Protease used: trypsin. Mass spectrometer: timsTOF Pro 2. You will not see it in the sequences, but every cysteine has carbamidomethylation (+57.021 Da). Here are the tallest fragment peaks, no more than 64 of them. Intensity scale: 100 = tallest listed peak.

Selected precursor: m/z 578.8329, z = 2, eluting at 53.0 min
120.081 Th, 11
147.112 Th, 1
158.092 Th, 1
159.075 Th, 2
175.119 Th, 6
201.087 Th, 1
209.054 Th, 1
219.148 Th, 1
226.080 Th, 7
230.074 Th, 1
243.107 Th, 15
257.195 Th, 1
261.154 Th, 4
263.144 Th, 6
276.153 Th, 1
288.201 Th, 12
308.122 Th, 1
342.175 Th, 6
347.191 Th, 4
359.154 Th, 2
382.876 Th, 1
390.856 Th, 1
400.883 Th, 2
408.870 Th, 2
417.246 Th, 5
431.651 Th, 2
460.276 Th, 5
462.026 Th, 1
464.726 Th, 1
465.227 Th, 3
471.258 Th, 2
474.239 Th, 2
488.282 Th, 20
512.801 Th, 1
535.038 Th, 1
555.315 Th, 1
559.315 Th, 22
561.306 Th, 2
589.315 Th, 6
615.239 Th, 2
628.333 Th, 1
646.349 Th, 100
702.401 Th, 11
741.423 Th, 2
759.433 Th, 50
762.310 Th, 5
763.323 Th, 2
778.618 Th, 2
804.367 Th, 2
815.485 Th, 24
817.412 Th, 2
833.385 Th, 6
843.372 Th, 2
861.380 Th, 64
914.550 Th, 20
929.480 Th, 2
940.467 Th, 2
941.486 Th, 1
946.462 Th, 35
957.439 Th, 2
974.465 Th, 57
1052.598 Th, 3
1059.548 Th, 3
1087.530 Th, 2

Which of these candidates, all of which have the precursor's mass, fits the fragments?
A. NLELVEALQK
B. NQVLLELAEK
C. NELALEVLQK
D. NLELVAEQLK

Answer: B
For the b and y ions, the match counts are 1 for A, 10 for B, 1 for C and 1 for D.

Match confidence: confident, 99%
Matched peaks:
147.112: y1
226.080: b2-NH3
243.107: b2
276.153: y2
342.175: b3
347.191: y3
460.276: y4
512.801: y9-H2O²⁺
589.315: y5
702.401: y6
815.485: y7
914.550: y8